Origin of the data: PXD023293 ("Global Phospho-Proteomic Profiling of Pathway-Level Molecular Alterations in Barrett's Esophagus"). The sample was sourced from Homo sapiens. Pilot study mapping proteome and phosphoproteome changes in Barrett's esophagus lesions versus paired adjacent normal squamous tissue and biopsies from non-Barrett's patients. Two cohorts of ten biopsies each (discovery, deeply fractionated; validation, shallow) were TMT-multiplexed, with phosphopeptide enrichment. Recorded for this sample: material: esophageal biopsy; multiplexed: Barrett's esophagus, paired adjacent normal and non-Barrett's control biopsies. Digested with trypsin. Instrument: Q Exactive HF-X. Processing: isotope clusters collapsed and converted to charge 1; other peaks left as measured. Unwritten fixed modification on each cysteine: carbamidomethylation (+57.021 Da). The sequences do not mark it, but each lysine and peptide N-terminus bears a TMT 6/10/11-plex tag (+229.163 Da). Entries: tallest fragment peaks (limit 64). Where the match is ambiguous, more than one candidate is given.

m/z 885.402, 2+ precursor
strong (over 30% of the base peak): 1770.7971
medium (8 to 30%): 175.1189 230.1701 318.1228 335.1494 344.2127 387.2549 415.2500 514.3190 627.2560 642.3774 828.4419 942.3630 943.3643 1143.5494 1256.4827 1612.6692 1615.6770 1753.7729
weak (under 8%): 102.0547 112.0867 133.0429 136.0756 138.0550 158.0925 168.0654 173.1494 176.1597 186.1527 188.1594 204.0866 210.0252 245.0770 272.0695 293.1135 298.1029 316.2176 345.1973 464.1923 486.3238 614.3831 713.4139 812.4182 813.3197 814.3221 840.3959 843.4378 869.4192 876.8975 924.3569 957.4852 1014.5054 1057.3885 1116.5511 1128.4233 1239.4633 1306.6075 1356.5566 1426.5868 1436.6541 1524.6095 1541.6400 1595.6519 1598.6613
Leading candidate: NAVQADEGEYECR
Probability correct: 99%
PTMs: only the fixed ones | Formula: C69[13C]4H113N20[15N]O28S | Theoretical neutral mass: 1768.7889 Da | Backbone bonds with an ion: 12 of 12 | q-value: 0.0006 | From protein: Nectin-4 (NECTIN4, Q96NY8) | Organism: Homo sapiens | Precursor neutral mass: 1768.789 Da | Residues the ladder does not order: none
Annotated peaks: 102.05 = E immonium | 112.09 = R-NH3 immonium | 133.04 = C(cam) immonium | 136.08 = Y immonium | 158.09 = y_1-NH3+ | 175.12 = y_1+ | 230.17 = cleaved tag | 245.08 = DE internal | 293.11 = EY internal | 316.22 = a_1+ | 318.12 = y_2-NH3+ | 335.15 = y_2+ | 344.21 = b_1+ | 387.25 = a_2+ | 415.25 = b_2+ | 464.19 = y_3+ | 486.32 = a_3+ | 514.32 = b_3+ | 614.38 = a_4+ | 627.26 = y_4+ | 642.38 = b_4+ | 713.41 = b_5+ | 813.32 = y_6+ | 828.44 = b_6+ | 924.36 = y_7-H2O+ | 942.36 = y_7+ | 957.49 = b_7+ | 1014.51 = b_8+ | 1057.39 = y_8+ | 1128.42 = y_9+ | 1143.55 = b_9+ | 1239.46 = y_10-NH3+ | 1256.48 = y_10+ | 1306.61 = b_10+ | 1426.59 = y_12+